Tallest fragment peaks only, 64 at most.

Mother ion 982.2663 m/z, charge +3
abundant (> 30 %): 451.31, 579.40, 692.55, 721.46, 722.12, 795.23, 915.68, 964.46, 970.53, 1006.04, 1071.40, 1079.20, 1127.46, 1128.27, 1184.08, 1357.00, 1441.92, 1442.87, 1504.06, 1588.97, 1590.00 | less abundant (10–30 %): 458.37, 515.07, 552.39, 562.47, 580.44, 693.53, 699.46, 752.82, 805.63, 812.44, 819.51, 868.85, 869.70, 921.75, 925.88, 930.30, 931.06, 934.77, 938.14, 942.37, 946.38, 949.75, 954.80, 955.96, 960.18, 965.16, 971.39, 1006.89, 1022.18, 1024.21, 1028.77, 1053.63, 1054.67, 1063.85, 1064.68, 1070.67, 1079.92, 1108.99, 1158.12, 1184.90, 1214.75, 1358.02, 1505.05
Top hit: [TMTpro]-AQIQAVIDANIFPVLIEILQK[TMTpro] (almost certain)
Elemental formula: C125[13C]14H232N28[15N]4O36
Calculated monoisotopic mass: 2943.7658 Da
Intensity explained: 55%
Bond coverage: 11 of 20
Residues whose order the peaks leave open: A1-V6, D8-A9, N10-I11, P13-L15
Peaks accounted for: 451.31 = y1+; 515.07 = b7++; 562.47 = y2-NH3+; 579.40 = y2+; 580.44 = y2+ M+1; 692.55 = y3+; 693.53 = y3+ M+1; 721.46 = b11++; 752.82 = y10++; 795.23 = b12++; 805.63 = y4+; 915.68 = b6+; 934.77 = y5+; 949.75 = b15++; 1006.04 = b16++; 1028.77 = b7+; 1070.67 = b17++; 1127.46 = b18++; 1184.08 = b19++; 1214.75 = b9+; 1357.00 = y9+; 1358.02 = y9+ M+1; 1441.92 = b11+; 1442.87 = b11+ M+1; 1504.06 = y10+; 1505.05 = y10+ M+1; 1588.97 = b12+; 1590.00 = b12+ M+1

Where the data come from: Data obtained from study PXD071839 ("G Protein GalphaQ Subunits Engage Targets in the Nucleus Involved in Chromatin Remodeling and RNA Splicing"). The origin of the sample is Homo sapiens. Conditions of this sample: strain: HEK293A; material: cells; extract: streptavidin pulldown of biotinylated proteins; multiplexed conditions: Galphaq(Q209L)-TurboID, Galphaq(wild type)-TurboID, TurboID-CaaX control. Proteolytic enzyme: trypsin. Measured on Orbitrap Fusion (CID). Low-resolution MS/MS; allow 0.5 m/z on fragment masses.